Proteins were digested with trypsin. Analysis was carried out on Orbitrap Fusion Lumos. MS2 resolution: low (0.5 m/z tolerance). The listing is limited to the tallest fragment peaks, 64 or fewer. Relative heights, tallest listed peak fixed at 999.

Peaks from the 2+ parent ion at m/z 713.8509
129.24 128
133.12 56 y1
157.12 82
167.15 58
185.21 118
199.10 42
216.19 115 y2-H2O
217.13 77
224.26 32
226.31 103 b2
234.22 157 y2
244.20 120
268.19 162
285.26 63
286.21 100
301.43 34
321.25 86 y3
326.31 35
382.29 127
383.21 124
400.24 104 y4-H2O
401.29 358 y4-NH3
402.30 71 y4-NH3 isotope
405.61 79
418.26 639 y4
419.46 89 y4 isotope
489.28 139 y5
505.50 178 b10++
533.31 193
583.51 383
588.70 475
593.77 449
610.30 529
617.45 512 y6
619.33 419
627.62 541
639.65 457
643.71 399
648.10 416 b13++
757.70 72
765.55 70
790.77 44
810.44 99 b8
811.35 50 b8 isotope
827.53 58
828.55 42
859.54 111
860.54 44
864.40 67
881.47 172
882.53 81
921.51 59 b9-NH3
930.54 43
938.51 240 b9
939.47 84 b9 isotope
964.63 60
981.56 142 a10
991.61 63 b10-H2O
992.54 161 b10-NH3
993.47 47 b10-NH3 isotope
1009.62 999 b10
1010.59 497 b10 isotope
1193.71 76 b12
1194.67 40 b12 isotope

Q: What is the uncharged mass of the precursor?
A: That works out to 1425.687 Da: (m/z − 1.00728) × 2.

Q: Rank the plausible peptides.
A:
* KPPTANNSQAPSTN, 0.99